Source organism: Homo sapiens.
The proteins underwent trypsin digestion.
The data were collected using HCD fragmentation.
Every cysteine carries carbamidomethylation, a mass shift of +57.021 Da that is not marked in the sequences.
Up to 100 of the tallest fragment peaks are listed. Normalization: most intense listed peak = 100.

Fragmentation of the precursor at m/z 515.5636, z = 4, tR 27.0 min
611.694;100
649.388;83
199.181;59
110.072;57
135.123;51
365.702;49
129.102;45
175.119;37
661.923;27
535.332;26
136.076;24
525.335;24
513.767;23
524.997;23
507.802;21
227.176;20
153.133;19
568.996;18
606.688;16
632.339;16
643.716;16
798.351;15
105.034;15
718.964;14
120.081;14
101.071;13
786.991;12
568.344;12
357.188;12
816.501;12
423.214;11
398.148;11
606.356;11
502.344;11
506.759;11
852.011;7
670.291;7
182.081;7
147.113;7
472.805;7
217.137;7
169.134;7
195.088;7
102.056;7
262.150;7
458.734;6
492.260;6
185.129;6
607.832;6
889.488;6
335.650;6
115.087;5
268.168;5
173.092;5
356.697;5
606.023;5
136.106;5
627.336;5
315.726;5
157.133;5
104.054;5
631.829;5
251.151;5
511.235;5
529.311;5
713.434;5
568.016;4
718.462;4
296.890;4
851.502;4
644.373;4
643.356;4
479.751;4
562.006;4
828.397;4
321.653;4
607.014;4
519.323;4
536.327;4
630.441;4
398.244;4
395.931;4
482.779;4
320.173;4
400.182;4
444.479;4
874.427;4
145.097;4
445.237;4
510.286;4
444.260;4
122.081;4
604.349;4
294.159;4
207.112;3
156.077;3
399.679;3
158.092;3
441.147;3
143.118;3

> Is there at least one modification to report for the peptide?
The answer is no.

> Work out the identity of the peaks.
mz,ion
102.056,imm. E
104.054,imm. M
110.072,imm. H
129.102,y1-H2O+
147.113,y1+
199.181,a2+
227.176,b2+
315.726,y5++
395.931,y10+++
398.148,internal MEH
472.805,y8++
502.344,y4+
511.235,internal LMEH
524.997,y13+++
525.335,y13+++ M+1
568.016,y14+++
611.694,y15+++
630.441,y5+
649.388,y16+++
661.923,y11++
718.462,y12++
786.991,y13++
816.501,y7+
851.502,y14++
852.011,y14++ M+1

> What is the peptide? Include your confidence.
ILMEHIHKLKADKARKK
Conf.: high, 99%

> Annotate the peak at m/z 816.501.
It is y7+ at m/z 816.501: the last 7 residues (ADKARKK), charge 1+.

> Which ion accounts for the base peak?
The ion y15+++ accounts for m/z 611.694: the last 15 residues (MEHIHKLKADKARKK), charge 3+.